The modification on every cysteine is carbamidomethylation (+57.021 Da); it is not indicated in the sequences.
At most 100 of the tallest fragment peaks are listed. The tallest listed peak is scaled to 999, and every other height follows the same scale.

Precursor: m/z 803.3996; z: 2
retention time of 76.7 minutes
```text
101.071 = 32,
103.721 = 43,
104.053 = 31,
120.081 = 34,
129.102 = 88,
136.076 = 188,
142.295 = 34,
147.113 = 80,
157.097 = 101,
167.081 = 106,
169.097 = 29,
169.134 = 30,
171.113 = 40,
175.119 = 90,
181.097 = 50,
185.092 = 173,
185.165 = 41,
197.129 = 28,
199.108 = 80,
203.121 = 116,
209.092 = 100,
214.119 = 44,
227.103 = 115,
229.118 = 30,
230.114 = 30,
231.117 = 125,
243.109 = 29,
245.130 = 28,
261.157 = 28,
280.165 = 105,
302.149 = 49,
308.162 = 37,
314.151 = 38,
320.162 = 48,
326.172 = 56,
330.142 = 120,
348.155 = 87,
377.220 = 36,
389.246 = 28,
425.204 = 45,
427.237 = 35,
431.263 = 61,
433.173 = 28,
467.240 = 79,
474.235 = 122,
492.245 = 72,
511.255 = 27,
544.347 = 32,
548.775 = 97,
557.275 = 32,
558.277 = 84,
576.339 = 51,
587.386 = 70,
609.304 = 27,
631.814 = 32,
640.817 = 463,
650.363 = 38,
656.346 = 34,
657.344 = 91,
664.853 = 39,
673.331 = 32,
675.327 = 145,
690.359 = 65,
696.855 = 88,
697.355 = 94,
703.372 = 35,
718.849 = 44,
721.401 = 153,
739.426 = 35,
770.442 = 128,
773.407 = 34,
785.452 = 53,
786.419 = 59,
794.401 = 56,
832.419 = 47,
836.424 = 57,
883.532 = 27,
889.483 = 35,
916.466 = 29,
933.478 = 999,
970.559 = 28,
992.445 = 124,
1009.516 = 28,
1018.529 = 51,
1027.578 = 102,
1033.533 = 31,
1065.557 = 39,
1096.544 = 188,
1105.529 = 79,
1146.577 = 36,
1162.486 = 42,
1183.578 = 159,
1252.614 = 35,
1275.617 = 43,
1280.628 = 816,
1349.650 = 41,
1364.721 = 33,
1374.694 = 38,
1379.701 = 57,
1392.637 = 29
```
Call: EPVPSYPDANFTIR [0.99]
Mass error: +0.7 ppm
Intensity explained: 55%
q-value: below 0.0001
Stretches of unproven order: E1-P2, N10-F11, T12-I13
Assigned peaks: 175.12 y1+; 389.25 y3+; 650.36 y5+; 721.40 y6+; 836.42 y7+; 933.48 y8+; 467.24 y8++; 1096.54 y9+; 548.78 y9++; 1183.58 y10+; 1280.63 y11+; 640.82 y11++; 1379.70 y12+; 690.36 y12++; 227.10 b2+; 326.17 b3+; 631.81 y11-H2O++; 209.09 b2-H2O+; 308.16 b3-H2O+; 492.25 b5-H2O+; 199.11 a2+; 794.40 precursor-H2O++; 157.10 int PS-CO; 167.08 int PS-H2O; 169.13 int PV-CO; 185.09 int PS; 197.13 int PV; 348.16 int PSY; 120.08 imm. F; 136.08 imm. Y
Probable co-eluting peptide: VASPFLCEAQESLR/2 at m/z 803.90, with 171.11 b2+; 703.37 y6+; 832.42 y7+; 992.45 y8+; 1105.53 y9+; 1349.65 y11+

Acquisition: The digestion used trypsin. The spectra come from Orbitrap Exploris 480, and fragmentation was by HCD.